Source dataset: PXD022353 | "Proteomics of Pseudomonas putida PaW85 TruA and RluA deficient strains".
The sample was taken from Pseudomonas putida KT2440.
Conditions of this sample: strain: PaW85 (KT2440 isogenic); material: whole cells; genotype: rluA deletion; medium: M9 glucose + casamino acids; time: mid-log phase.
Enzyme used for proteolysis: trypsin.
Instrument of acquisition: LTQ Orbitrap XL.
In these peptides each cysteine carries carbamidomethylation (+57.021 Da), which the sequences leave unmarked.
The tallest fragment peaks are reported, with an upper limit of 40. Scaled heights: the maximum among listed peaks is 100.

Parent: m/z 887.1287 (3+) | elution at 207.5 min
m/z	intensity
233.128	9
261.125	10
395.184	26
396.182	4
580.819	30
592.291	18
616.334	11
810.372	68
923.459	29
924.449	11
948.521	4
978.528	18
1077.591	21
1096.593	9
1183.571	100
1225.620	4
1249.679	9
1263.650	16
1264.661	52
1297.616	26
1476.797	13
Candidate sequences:
1) ELVEHSIGLVTALNPYIGYENATR, 0.90
Mods: none; Formula: C119H187N31O38; Intensity explained: 74%; From protein: Aspartate ammonia-lyase (aspA, Q88C45); Taxon: Pseudomonas putida; Measured neutral mass: 2658.364 Da; Stretches of unproven order: E1-L9, T11-A12, P15-Y16, G18-R24
Fragment ions: 1183.571 (y10), 810.372 (y7), 580.819 (b11-H2O²⁺), 923.459 (y8), 1297.616 (y11), 1077.591 (b10), 978.528 (b9), 592.291 (y10²⁺), 1476.797 (b14), 616.334 (b12-H2O²⁺), 261.125 (int(PY)), 233.128 (int(PY-CO)), 1249.679 (b12)